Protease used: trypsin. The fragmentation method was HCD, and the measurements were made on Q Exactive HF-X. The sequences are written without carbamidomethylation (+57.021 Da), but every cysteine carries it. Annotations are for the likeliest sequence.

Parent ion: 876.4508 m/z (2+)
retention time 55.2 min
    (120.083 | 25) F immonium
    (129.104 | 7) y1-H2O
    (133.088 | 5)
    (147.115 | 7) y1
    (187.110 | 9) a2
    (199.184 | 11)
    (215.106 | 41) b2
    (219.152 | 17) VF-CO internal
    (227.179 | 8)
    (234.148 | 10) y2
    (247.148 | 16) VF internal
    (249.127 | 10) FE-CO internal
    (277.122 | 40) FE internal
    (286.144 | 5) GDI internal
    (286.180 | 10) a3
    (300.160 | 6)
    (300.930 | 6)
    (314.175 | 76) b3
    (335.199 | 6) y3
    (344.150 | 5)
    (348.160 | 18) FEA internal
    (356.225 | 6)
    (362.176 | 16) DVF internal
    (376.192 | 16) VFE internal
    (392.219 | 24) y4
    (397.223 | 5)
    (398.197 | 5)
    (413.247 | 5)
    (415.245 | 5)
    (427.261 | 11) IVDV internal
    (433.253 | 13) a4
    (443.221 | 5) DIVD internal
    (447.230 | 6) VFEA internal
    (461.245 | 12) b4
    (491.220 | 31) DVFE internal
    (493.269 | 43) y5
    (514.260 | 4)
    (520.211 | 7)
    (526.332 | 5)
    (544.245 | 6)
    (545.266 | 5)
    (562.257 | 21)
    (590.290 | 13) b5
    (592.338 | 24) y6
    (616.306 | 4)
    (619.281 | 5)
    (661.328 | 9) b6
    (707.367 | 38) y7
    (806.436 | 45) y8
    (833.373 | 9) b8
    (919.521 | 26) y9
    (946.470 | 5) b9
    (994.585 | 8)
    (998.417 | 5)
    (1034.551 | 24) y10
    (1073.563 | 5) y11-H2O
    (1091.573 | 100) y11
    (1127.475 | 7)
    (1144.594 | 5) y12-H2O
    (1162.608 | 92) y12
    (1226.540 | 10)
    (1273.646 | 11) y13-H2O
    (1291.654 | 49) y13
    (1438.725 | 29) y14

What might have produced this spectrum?
VDVFEAGDIVDVTGTSK (confidence 0.99)

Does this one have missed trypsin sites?
None present.